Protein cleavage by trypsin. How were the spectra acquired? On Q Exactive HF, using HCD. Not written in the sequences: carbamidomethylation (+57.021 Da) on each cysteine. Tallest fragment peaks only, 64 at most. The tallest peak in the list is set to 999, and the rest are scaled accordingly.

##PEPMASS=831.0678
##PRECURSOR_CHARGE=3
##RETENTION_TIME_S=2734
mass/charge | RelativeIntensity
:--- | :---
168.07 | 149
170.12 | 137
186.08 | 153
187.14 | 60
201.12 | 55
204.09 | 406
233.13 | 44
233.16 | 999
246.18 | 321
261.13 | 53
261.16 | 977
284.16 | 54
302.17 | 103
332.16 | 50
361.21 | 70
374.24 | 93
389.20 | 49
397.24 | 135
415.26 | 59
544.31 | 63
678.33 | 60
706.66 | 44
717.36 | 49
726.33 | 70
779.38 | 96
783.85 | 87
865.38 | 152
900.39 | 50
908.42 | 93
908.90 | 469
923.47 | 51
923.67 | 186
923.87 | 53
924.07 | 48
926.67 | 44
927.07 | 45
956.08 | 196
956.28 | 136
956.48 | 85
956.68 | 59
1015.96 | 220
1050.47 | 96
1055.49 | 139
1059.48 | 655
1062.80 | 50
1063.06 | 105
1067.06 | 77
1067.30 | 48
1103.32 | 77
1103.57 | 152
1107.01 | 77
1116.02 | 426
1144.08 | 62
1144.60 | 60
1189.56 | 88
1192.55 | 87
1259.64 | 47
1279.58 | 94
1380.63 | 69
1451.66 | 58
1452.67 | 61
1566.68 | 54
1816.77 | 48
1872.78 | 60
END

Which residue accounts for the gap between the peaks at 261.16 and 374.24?
The peaks are 113.08 apart, matching leucine or isoleucine (L/I) with residue mass 113.08.

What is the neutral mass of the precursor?
The neutral mass is 2490.182 Da, from (m/z − 1.00728) × 3.

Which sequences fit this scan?
1. IFISK(hib)SYDATSHFETTTDDVK, probability 0.90

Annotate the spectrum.
201.12 = internal-IS, 233.16 = a2, 246.18 = y2, 261.16 = b2, 284.16 = internal-SK(hib)-H2O, 302.17 = internal-SK(hib), 361.21 = y3, 374.24 = b3, 389.20 = internal-SK(hib)S, 397.24 = internal-ISK(hib)-H2O, 415.26 = internal-ISK(hib), 678.33 = y6, 706.66 = y18^3+, 726.33 = y13^2+, 779.38 = y7, 783.85 = y14^2+, 865.38 = y15^2+, 900.39 = y16-NH3^2+, 908.42 = y8, 908.90 = y16^2+, 1015.96 = y17^2+, 1050.47 = y18-H2O^2+, 1055.49 = y9, 1059.48 = y18^2+, 1107.01 = y19-H2O^2+, 1116.02 = y19^2+, 1189.56 = y20^2+, 1192.55 = y10, 1279.58 = y11, 1380.63 = y12, 1451.66 = y13, 1452.67 = y13 isotope, 1566.68 = y14